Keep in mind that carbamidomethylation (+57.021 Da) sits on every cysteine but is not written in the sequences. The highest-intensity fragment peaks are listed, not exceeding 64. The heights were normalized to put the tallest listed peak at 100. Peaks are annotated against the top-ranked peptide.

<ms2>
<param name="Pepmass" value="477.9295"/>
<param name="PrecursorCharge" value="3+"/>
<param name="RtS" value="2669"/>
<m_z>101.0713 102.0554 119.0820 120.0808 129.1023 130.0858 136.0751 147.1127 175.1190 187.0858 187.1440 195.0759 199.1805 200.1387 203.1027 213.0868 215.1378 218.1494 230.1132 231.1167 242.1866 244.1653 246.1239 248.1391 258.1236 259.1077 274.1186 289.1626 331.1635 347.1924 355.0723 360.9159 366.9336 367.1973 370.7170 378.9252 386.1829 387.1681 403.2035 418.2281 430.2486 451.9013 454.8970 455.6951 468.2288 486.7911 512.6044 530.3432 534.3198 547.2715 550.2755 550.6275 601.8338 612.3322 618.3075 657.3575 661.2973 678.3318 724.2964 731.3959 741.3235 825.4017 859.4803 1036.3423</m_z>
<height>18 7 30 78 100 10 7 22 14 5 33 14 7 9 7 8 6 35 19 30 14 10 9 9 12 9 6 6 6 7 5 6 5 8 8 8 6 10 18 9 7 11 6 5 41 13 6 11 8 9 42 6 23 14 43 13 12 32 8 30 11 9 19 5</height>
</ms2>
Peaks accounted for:
m/z 147.1127: y1 +K
m/z 218.1494: y2 +A
m/z 347.1924: y3 +E
m/z 418.2281: y4 +A
m/z 547.2715: y5 +E
m/z 618.3075: y6 +A
m/z 731.3959: y7 +I
m/z 859.4803: y8 +K
m/z 430.2486: y8^2
m/z 486.7911: y9^2 +I
m/z 601.8338: y11^2 +TE
m/z 230.1132: b2 +TQ
m/z 331.1635: b3 +T
m/z 129.1023: y1-H2O
m/z 130.0858: y1-NH3
m/z 200.1387: y2-H2O
m/z 657.3575: y12-NH3^2
m/z 213.0868: b2-NH3
m/z 101.0713: immonium Q
m/z 102.0554: immonium E
Candidates:
1. TQTEIKIAEAEAK (confidence 0.99)
Mods: none
Theoretical neutral mass: 1430.7617 Da
Explained intensity: 40%
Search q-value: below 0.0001
Measured neutral mass: 1430.767 Da
Stretches of unproven order: T1-Q2

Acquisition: The sample derives from Bacillus atrophaeus ATCC 9372. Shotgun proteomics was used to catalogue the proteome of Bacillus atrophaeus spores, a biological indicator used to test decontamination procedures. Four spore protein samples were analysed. The sample: strain: ATCC 9372; material: spores; extract: SDS-PAGE single band, trypsin digest. Digested with trypsin. The instrument used was Q Exactive HF.